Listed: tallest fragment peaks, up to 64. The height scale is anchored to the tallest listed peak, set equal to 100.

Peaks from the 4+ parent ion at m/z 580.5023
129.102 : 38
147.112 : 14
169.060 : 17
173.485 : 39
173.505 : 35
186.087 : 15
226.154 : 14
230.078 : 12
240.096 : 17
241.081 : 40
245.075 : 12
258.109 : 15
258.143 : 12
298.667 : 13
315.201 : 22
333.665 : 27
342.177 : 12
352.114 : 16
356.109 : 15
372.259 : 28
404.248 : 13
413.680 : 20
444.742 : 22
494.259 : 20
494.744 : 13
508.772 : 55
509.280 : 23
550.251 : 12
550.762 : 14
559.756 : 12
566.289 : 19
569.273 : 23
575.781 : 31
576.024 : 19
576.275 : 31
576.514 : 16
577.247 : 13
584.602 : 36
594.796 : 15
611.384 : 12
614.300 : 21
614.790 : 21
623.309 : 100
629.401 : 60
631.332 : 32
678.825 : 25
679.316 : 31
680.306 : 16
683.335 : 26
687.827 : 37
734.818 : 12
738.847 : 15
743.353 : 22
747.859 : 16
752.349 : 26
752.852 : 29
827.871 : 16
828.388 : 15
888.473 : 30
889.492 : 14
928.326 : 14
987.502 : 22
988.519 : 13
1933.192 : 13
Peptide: ANEEDEQEEGGDGASGDPKKEK
Assignment confidence: 0.99
PTMs: none
Formula: C91H143N27O44
Theoretical neutral mass: 2317.9782 Da
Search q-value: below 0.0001
Protein match: 28 kDa heat- and acid-stable phosphoprotein (Pdap1, Q3UHX2)
Residues: 34-55
Taxon: Mus musculus
Order taken from the database: A1-N2, E3-Q7, G13-A14, S15-D17, P18-K19, K20-E21
Marked peaks:
- y1-H2O, 129.102
- y1, 147.112
- b2-NH3, 169.060
- b2, 186.087
- int PK, 226.154
- int GGD, 230.078
- int EQ-H2O, 240.096
- int ED, 245.075
- int EQ, 258.109
- y2-H2O, 258.143
- y5++, 315.201
- y3, 404.248
- y8++, 444.742
- y10++, 508.772
- y11++, 566.289
- y12++, 594.796
- y5-H2O, 611.384
- y13-H2O++, 614.300
- y13-NH3++, 614.790
- y13++, 623.309
- y5, 629.401
- y14-H2O++, 678.825
- y14-NH3++, 679.316
- y14++, 687.827
- y15-H2O++, 743.353
- y15++, 752.349
- y15++ iso1, 752.852
- y8, 888.473
- b8-NH3, 928.326

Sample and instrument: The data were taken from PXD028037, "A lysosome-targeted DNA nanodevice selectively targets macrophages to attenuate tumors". The sample comes from Mus musculus. The proteins had been digested by trypsin. Setup: Orbitrap Fusion Lumos, HCD.